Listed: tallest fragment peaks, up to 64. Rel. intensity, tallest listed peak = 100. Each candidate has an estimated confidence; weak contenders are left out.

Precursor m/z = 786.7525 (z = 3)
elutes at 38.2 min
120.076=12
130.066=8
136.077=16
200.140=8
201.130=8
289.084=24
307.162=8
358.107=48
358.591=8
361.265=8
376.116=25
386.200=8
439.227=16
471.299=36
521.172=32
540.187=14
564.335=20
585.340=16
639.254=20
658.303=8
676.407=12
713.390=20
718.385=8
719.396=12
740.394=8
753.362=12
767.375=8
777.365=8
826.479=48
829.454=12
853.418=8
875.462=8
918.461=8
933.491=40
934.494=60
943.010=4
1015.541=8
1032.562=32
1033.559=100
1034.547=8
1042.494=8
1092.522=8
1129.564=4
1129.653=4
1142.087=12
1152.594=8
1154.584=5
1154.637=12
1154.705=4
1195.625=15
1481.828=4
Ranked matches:
1. AANTVNSASQFLTNLLQNPNIK - 90%
Modified residues: none; Chemical formula: C102H168N30O34; Neutral mass: 2357.236 Da; Order taken from the database: A1-S7, A8-L12, T13-L15, P19-K22
Explained peaks:
471.299 → y4
585.340 → y5
713.390 → y6
826.479 → y7
1154.637 → y10
658.303 → b7
943.010 → y17-NH3^2+
439.227 → b5-H2O

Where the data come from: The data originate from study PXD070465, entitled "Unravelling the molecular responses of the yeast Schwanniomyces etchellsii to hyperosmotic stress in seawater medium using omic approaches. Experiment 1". The sample: organism: Schwanniomyces etchellsii; strain: CECT 11406; material: yeast cells. The proteins were cleaved with trypsin. Analysis was carried out on TripleTOF 6600+.